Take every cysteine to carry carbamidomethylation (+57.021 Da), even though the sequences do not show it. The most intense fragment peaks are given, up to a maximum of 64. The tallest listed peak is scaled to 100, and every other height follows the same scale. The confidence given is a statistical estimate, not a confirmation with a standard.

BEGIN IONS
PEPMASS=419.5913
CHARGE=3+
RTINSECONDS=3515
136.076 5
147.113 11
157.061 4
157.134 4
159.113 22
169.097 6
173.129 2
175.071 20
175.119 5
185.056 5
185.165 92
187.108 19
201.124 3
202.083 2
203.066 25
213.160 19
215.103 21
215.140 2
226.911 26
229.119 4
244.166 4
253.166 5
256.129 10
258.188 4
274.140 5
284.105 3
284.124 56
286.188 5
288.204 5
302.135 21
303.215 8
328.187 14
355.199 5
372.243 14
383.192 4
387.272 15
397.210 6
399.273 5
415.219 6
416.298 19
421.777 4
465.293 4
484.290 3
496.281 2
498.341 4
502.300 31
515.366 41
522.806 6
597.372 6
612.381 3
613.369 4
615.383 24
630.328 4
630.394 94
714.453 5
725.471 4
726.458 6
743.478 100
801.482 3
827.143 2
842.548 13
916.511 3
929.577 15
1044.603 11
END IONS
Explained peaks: 147.113 y1 | 159.113 SV-CO internal | 169.097 SV-H2O internal | 175.071 DS-CO internal | 185.056 DS-H2O internal | 185.165 a2 | 187.108 SV internal | 201.124 LD-CO internal | 203.066 DS internal | 213.160 b2 | 215.103 VD internal | 229.119 LD internal | 258.188 y4++ | 284.124 VDS-H2O internal | 286.188 y2-NH3 | 302.135 VDS internal | 303.215 y2 | 328.187 b3 | 372.243 y6++ | 397.210 b4-H2O | 415.219 b4 | 421.777 y7++ | 465.293 y8++ | 484.290 DIVR internal | 496.281 b5-H2O | 498.341 y4-NH3 | 515.366 y4 | 522.806 y9++ | 612.381 y5-H2O | 613.369 y5-NH3 | 630.394 y5 | 725.471 y6-H2O | 726.458 y6-NH3 | 743.478 y6 | 842.548 y7 | 929.577 y8 | 1044.603 y9
Rank 1: LVDSVLDIVRK (very likely, 95%)
Modified residues: none; Molecular formula: C56H101N15O17; Calculated monoisotopic mass: 1255.7500 Da; Precursor error: +1.7 ppm; Explained intensity: 77%; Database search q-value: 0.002; Residues the ladder does not order: L1-V2, I8-V9

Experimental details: The proteins were cleaved with trypsin. Acquired on Orbitrap Exploris 480 with HCD.